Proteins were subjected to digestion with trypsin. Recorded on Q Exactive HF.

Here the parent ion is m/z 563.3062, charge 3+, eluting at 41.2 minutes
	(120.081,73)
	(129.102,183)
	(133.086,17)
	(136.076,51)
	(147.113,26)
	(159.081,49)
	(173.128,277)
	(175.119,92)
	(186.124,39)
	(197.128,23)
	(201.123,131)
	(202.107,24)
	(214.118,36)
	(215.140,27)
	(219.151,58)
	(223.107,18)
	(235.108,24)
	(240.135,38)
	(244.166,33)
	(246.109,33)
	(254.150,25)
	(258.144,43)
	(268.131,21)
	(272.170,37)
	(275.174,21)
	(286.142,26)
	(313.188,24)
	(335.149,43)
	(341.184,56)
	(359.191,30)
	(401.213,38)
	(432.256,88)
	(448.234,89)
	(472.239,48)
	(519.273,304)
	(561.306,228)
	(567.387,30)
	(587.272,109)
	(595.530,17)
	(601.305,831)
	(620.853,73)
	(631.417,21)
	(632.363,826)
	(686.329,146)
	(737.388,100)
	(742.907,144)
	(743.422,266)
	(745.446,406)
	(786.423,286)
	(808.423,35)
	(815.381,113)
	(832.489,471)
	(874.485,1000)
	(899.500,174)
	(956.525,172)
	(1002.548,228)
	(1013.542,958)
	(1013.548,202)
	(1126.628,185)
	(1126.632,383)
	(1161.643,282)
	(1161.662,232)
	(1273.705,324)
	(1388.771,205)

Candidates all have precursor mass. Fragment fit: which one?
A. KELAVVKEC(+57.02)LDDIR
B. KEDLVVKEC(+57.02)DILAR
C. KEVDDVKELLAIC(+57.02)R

KEVDDVKELLAIC(+57.02)R, listed as C.

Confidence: 99%
Assigned peaks:
y1 175.12
b2-H2O 240.14
b2 258.14
y2 335.15
y3 448.23
b4 472.24
y4 519.27
b5 587.27
b11++ 620.85
y5 632.36
b6 686.33
y6 745.45
y7 874.49